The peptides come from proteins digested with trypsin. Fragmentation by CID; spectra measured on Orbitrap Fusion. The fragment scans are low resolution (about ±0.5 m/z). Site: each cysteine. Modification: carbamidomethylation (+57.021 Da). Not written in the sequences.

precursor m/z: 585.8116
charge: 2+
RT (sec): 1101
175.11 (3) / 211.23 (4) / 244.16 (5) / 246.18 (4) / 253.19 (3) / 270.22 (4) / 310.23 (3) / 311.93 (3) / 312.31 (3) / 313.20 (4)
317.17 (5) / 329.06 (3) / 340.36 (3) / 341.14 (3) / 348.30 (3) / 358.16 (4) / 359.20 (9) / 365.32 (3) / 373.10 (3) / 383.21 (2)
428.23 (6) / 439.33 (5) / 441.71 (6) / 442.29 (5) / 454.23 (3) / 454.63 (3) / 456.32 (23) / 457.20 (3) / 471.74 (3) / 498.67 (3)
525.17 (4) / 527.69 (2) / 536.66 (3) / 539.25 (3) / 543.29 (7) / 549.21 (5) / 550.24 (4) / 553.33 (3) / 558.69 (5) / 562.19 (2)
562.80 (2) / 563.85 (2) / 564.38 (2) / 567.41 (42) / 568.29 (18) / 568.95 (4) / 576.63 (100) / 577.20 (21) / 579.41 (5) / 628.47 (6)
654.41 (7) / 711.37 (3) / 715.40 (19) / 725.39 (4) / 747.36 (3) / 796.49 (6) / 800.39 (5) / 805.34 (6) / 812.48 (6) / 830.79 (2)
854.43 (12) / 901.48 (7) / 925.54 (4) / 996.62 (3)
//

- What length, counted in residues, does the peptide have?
  Residue count: 11.

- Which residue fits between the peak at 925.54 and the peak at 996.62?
  Here the gap is 71.08, a match for alanine (A) with its residue mass of 71.04.

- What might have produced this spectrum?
  LRADTAPEAAR, probability 99%

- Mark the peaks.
  175.11: y1
246.18: y2
253.19: b2-NH3
270.22: b2
313.20: a3
317.17: y3
439.33: b4-NH3
456.32: b4
457.20: b4 isotope
539.25: b5-H2O
543.29: y5
576.63: p-H2O 2+
628.47: b6
715.40: y7
725.39: b7
812.48: y8-H2O
854.43: b8
901.48: y9
925.54: b9
996.62: b10